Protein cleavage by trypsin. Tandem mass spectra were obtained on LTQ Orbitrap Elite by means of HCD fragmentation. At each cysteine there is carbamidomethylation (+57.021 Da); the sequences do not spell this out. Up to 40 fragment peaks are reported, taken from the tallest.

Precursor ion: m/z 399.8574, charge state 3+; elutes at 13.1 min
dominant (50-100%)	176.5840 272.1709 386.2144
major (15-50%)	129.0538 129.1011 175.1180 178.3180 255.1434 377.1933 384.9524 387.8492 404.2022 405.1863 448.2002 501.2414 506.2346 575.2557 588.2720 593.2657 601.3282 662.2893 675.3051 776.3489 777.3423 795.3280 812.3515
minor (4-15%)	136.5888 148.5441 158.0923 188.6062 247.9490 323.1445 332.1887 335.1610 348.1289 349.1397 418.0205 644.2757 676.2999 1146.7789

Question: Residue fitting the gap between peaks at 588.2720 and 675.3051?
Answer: A difference of 87.0331 is observed; it matches serine (S), residue mass 87.0320.

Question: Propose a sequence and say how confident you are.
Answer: QGVHTSSDNPR
Chance of being right: 98%

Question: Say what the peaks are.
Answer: 175.1180: y1, 272.1709: y2, 136.5888: y2²⁺, 386.2144: y3, 501.2414: y4, 588.2720: y5, 675.3051: y6, 776.3489: y7, 812.3515: b8, 255.1434: y2-NH3, 448.2002: y8-H2O²⁺, 404.2022: b4-H2O, 405.1863: b4-NH3, 506.2346: b5-NH3, 593.2657: b6-NH3, 795.3280: b8-NH3, 158.0923: a2

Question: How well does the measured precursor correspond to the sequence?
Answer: The m/z calculates to 399.8584, so the error is -2.5 ppm.

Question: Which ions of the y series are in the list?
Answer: y1, y2, y3, y4, y5, y6 and y7.

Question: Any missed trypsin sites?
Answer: Zero missed sites.

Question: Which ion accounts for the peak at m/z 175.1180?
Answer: The peak at m/z 175.1180 is y1: the last residue (R), charge 1+.